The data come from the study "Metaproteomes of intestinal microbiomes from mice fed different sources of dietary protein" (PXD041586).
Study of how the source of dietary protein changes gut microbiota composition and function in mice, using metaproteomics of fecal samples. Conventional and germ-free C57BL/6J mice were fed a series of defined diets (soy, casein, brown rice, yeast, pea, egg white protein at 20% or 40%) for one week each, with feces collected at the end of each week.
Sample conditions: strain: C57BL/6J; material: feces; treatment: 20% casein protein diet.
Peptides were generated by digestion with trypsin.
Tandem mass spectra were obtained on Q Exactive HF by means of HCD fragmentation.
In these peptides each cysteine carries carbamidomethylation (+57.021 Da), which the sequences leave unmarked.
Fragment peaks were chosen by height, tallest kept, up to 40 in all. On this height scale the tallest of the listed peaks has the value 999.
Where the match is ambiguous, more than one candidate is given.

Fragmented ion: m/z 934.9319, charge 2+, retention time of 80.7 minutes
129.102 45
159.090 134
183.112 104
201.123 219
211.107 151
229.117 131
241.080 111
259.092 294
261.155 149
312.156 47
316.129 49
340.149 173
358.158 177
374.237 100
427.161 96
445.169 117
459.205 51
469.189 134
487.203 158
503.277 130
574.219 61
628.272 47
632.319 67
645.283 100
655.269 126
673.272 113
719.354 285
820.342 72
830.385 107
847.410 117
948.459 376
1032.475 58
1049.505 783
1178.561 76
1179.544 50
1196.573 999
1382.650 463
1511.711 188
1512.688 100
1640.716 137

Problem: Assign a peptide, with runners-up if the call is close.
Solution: EVEEWFTTQSEELNK, probability 99%

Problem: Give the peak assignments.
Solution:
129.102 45 y1-H2O+
159.090 134 Imm-W
183.112 104 unknown
201.123 219 a2+
211.107 151 b2-H2O+
229.117 131 b2+
241.080 111 internal-EE-H2O
259.092 294 internal-EE
261.155 149 y2+
312.156 47 unknown
316.129 49 internal-EW
340.149 173 b3-H2O+
358.158 177 b3+
374.237 100 y3+
427.161 96 internal-EEW-H2O
445.169 117 internal-EEW
459.205 51 a4+
469.189 134 b4-H2O+
487.203 158 b4+
503.277 130 y4+
574.219 61 unknown
628.272 47 unknown
632.319 67 y5+
645.283 100 a5+
655.269 126 b5-H2O+
673.272 113 b5+
719.354 285 y6+
820.342 72 b6+
830.385 107 y7-NH3+
847.410 117 y7+
948.459 376 y8+
1032.475 58 y9-NH3+
1049.505 783 y9+
1178.561 76 y10-H2O+
1179.544 50 y10-NH3+
1196.573 999 y10+
1382.650 463 y11+
1511.711 188 y12+
1512.688 100 unknown
1640.716 137 y13+

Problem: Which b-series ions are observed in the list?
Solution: b2, b3, b4, b5 and b6.